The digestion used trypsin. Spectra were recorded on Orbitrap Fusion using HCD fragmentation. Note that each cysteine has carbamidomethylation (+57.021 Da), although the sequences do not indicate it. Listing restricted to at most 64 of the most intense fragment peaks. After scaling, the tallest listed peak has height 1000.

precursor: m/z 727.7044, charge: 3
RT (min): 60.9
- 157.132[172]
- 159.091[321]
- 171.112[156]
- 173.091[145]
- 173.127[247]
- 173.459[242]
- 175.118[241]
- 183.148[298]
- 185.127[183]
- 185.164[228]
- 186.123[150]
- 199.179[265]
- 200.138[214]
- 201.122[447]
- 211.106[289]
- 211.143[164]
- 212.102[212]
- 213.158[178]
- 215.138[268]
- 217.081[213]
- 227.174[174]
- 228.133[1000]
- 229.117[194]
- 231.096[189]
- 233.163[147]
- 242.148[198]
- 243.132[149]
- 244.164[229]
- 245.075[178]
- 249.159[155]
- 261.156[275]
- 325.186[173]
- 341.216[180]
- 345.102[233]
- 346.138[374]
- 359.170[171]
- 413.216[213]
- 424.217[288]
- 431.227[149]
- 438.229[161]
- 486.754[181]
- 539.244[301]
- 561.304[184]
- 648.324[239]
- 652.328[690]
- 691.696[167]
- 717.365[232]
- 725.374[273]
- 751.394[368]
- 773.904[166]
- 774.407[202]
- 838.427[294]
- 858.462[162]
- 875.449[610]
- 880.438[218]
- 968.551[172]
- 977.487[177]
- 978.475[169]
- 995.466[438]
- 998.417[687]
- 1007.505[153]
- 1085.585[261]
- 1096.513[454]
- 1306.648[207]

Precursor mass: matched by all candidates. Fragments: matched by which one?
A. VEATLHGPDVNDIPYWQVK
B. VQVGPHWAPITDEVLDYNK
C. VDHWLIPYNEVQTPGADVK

(B)

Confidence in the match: 99%
Ions assigned: {"159.091": "immonium W", "200.138": "a(2)", "211.106": "b(2)-NH3", "228.133": "b(2)", "261.156": "y(2)", "424.217": "y(3)", "438.229": "b(8)++", "486.754": "b(9)++", "539.244": "y(4)", "652.328": "y(5)", "751.394": "y(6)", "875.449": "b(8)", "880.438": "y(7)", "977.487": "y(17)++", "995.466": "y(8)", "1085.585": "b(10)", "1096.513": "y(9)", "1306.648": "y(11)"}